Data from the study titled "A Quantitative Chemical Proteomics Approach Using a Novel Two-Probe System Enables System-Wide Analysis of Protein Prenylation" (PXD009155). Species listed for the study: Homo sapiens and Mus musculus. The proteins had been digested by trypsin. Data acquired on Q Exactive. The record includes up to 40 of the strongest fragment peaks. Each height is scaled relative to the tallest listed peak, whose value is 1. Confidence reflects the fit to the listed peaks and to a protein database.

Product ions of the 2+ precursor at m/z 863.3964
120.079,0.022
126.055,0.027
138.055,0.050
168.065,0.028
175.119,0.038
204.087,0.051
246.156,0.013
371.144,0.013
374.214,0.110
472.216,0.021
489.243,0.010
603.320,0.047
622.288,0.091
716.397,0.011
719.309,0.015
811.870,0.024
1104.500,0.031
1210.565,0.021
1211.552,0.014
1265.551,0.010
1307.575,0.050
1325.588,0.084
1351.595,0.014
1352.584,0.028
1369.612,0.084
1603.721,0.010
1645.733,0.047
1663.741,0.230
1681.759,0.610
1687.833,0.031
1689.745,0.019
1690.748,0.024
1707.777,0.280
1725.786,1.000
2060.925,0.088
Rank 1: GGLEPINFQTAADQAR and a calcium ion in place of two protons (+37.947 Da), position not fixed by the fragments (0.40)
Fragment assignments: 120.079 = F immonium; 175.119 = y1; 246.156 = y2; 374.214 = y3; 472.216 = y4-17; 489.243 = y4; 719.309 = b7; 1104.500 = y10-17; 1352.584 = b13; 1725.786 = p